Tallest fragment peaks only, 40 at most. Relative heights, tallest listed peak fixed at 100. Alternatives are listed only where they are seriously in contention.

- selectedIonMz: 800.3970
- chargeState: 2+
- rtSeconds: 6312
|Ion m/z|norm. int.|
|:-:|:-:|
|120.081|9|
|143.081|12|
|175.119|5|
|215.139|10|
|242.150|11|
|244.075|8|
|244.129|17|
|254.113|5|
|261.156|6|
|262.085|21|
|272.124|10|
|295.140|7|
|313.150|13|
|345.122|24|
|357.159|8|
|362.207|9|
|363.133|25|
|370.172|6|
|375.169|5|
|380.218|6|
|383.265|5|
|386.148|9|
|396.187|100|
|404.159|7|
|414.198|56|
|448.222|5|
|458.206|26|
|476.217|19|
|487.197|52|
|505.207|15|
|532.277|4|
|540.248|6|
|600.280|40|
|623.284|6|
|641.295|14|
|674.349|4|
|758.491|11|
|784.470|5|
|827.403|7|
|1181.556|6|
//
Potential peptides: {"[Carbamyl]-VVIGM[Oxidation]DVAASEFFR": "35%"}
Measured neutral mass: 1598.779 Da
Assignments: 143.081 -> b1 | 242.150 -> b2 | 120.081 -> imm. F | 827.403 -> y7 | 623.284 -> y11²⁺ | 1181.556 -> y11-CH4SO | 175.119 -> y1

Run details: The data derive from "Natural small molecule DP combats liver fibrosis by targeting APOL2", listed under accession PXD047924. Sample from Homo sapiens. Sample details: strain: LX-2; material: hepatic stellate cell lysate (in vitro labeling); comparison: 10 µM DP-PT probe versus 10 µM DP-PT probe plus 50 µM DP. Proteolysis was carried out with trypsin. Recorded with HCD fragmentation (instrument: Q Exactive).